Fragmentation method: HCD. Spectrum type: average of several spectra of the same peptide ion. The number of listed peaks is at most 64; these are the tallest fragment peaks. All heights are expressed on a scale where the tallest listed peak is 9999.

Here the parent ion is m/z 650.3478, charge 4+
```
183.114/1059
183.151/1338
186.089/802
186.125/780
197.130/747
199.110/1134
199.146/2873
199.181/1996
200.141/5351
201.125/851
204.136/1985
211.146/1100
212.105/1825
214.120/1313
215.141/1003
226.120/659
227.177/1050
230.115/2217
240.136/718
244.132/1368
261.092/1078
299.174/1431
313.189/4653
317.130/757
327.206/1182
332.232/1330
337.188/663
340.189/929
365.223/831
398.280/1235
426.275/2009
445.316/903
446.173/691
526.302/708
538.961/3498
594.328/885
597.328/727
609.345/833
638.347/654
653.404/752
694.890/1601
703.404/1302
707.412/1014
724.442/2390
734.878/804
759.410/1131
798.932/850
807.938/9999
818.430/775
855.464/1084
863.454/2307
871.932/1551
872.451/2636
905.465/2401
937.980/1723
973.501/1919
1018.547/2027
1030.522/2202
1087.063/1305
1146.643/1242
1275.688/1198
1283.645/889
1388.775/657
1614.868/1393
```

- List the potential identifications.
  1) VVNIINAMEPEIEKLSDEELKGK, 99%

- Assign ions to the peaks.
  int(LS-H2O) 183.114 | int(NA) 186.089 | y2-H2O 186.125 | b2 199.146 | int(II-CO) 199.181 | int(LS) 201.125 | y2 204.136 | int(VN) 214.120 | int(II) 227.177 | int(ME) 261.092 | int(INA) 299.174 | b3 313.189 | int(NAM) 317.130 | int(VNI) 327.206 | y3 332.232 | y9+++ 340.189 | a4 398.280 | b4 426.275 | y4 445.316 | int(NAME) 446.173 | y14+++ 538.961 | int(PEIEK) 597.328 | y11++ 638.347 | b6 653.404 | y12++ 694.890 | y6 703.404 | b7-NH3 707.412 | b7 724.442 | y13++ 759.410 | y14-H2O++ 798.932 | y14++ 807.938 | y7 818.430 | y15-H2O++ 863.454 | y8 905.465 | y16++ 937.980 | y17++ 973.501 | y9 1018.547 | y18++ 1030.522 | y19++ 1087.063 | y10 1146.643 | y11 1275.688 | y12 1388.775 | y14 1614.868

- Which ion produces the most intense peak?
  It is y14++ at m/z 807.938: the last 14 residues (PEIEKLSDEELKGK), charge 2+.

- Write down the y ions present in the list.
  y2, y3, y4, y6, y7, y8, y9, y10, y11, y12, y13, y14, y16, y17, y18 and y19.

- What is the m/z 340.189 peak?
  m/z 340.189, ion y9+++, the last 9 residues (LSDEELKGK), charge 3+.